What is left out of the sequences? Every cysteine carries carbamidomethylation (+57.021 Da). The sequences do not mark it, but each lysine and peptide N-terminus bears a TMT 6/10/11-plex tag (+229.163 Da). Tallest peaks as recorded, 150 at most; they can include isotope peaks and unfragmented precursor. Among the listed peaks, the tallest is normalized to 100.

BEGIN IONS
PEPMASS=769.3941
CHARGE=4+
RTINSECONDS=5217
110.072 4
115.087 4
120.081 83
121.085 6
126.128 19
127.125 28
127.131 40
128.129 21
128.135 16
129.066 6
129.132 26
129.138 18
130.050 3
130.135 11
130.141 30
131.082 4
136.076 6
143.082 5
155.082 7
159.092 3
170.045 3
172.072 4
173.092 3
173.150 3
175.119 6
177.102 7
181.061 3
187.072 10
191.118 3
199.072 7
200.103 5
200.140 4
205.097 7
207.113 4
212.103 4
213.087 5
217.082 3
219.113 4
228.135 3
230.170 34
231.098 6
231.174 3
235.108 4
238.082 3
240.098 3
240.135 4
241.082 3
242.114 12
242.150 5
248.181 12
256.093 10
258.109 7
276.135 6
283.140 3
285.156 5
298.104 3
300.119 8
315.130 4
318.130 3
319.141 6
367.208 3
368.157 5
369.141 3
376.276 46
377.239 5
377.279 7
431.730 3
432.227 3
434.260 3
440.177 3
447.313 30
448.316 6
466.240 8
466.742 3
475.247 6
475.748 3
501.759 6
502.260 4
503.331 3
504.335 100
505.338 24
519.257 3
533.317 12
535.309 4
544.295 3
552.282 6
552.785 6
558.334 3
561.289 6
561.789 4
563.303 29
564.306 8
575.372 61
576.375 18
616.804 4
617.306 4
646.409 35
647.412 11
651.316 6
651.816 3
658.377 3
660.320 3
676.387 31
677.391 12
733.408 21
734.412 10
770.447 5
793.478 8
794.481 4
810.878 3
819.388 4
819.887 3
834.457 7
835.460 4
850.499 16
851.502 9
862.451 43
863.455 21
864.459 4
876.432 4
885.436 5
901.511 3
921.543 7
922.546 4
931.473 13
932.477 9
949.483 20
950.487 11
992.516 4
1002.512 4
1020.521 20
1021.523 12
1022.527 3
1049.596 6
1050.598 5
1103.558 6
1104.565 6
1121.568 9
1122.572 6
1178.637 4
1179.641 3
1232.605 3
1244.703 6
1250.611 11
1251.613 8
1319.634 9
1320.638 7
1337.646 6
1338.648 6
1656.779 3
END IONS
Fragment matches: y1 376.276, y2 447.313, y3 504.335, y4 575.372, y5 646.409, y6 793.478, y7 850.499, y8 921.543, y10 1049.596, y11 1178.637, b1 377.239, b2 434.260, b3 563.303, b4 676.387, b5 733.408, b6 862.451, b7 949.483, b8 1020.521, b9 1121.568, b10 1250.611, b11 1337.646, b4-H2O 658.377, b7-H2O 931.473, b8-H2O 1002.512, b9-H2O 1103.558, b10-H2O 1232.605, b11-H2O 1319.634, a3 535.309, a6 834.457, internal AA-CO 115.087, internal GA 129.066, internal AA 143.082, internal AT-H2O 155.082, internal GN 172.072, internal AT 173.092, internal FG-CO 177.102, internal GE 187.072, internal FA-CO 191.118, internal ES-H2O 199.072, internal GAA 200.103, internal NL-CO 200.140, internal FG 205.097, internal SF-CO 207.113, internal TE-H2O 213.087, internal ES 217.082, internal FA 219.113, internal NL 228.135, internal TE 231.098, internal SF 235.108, internal QE-H2O 240.098, internal LQ 242.150, internal QE 258.109, internal AGF 276.135, internal GNL 285.156, internal TES-H2O 300.119, internal QEG 315.130, internal TES 318.130, internal FGN 319.141, internal FGNL 432.227, imm F 120.081, whole tag 230.170, reporter 126.128, reporter 127.125, reporter 127.131, reporter 128.129, reporter 128.135, reporter 129.132, reporter 129.138, reporter 130.135, reporter 130.141, imm F 13C 121.085, whole tag 13C 231.174, y1 13C 377.279, y2 13C 448.316, y3 13C 505.338, b3 13C 564.306, y4 13C 576.375, y5 13C 647.412, b4 13C 677.391, b5 13C 734.412, y6 13C 794.481, a6 13C 835.460, y7 13C 851.502, b6 13C 863.455, b6 13C2 864.459, y8 13C 922.546, b7-H2O 13C 932.477, b7 13C 950.487, b8 13C 1021.523, b8 13C2 1022.527, y10 13C 1050.598, b9-H2O 13C 1104.565, b9 13C 1122.572, y11 13C 1179.641, b10 13C 1251.613, b11-H2O 13C 1320.638, b11 13C 1338.648
Call: FGELGESATESFGNLQEGAAGFAAGAK
Confidence: 99%
PTMs: only the fixed ones; Elemental formula: C130[13C]8H210N32[15N]2O45; Intensity explained: 84%; Residues the ladder does not order: F12-Q16, G18-A19

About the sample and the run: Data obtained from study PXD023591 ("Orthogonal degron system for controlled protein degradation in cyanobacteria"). Organism: Synechococcus elongatus PCC 7942 = FACHB-805. Protein cleavage by trypsin.